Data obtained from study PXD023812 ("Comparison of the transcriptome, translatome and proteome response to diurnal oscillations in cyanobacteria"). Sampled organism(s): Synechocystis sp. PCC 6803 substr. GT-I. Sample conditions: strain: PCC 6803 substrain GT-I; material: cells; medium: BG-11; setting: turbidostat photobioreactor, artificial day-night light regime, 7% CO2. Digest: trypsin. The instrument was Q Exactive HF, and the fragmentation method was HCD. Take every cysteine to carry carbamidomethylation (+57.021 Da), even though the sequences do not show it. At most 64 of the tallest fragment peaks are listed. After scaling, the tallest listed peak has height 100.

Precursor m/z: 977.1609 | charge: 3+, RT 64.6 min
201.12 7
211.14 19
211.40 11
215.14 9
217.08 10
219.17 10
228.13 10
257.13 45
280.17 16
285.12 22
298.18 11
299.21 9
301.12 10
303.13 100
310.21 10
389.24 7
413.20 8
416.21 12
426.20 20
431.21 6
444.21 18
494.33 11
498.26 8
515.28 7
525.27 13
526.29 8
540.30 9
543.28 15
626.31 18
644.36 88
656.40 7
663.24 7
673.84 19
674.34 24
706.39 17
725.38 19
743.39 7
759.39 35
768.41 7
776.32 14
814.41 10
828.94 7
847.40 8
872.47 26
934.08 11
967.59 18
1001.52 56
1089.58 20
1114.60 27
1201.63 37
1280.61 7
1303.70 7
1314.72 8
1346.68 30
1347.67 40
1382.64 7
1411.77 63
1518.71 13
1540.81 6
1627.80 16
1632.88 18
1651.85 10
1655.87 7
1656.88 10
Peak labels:
* 389.24 = y3
* 644.36 = y6
* 759.39 = y7
* 872.47 = y8
* 1001.52 = y9
* 1114.60 = y10
* 1201.63 = y11
* 1314.72 = y12
* 1411.77 = y13
* 706.39 = y13++
* 1540.81 = y14
* 444.21 = b5
* 543.28 = b6
* 743.39 = b8
* 1518.71 = b15
* 1651.85 = y15-NH3
* 426.20 = b5-H2O
* 525.27 = b6-H2O
* 626.31 = b7-H2O
* 725.38 = b8-H2O
* 416.21 = a5
* 515.28 = a6
* 201.12 = internal VT
* 211.14 = internal PL
* 280.17 = internal PLS-H2O
* 298.18 = internal PLS
* 413.20 = internal IDPS
* 498.26 = internal PSALE
* 540.30 = internal PLSIE
Peptide candidates:
- SADGLVTVLM(ox)SGNQEPLSIEIDPSALEK	0.90
Formula: C125H209N31O47S
Calculated mass: 2928.4638 Da
Error: -1.0 ppm
Explained intensity: 51%
Cleavages seen: 13 of 27
Protein match: Nucleoid-associated protein slr1847 (slr1847, P73057)
Organism: Synechocystis sp.
Neutral mass: 2928.461 Da